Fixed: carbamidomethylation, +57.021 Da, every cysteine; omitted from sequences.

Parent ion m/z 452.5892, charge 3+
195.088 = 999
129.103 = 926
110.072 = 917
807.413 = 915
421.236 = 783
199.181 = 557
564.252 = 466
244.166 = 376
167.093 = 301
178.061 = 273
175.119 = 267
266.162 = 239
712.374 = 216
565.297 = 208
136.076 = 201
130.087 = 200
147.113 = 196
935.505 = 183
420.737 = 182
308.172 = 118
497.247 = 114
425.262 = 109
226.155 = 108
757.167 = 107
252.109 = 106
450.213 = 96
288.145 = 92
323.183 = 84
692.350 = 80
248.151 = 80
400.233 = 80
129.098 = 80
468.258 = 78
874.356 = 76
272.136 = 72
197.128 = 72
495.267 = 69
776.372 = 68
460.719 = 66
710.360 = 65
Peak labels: 110.072 [immonium H], 129.103 [y1-H2O], 130.087 [y1-NH3], 147.113 [y1], 199.181 [a2], 226.155 [y2-H2O], 244.166 [y2], 308.172 [internal LGH], 323.183 [internal GHK], 450.213 [internal PSQH], 468.258 [y8^2], 495.267 [y4], 564.252 [internal PSQHN], 565.297 [y10^2], 692.350 [y6-H2O], 710.360 [y6], 807.413 [y7], 935.505 [y8]
Suggested sequence: LLGHKPSQHNPK
Reliability: 99%
Competing matches: none
Modifications: none
Calculated mass: 1354.7470 Da
Precursor mass error: -0.9 ppm
Intensity explained: 55%
Organism: Homo sapiens
Precursor neutral mass: 1354.746 Da
Residues whose order the peaks leave open: G3-H4, S7-Q8, H9-N10

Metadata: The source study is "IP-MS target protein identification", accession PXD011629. Conditions of this sample: material: SDS-PAGE gel band of immunoprecipitate; treatment: immunoprecipitation with monoclonal antibody; extract: antibody pull-down, in-gel digest. Protease: trypsin. These are HCD spectra.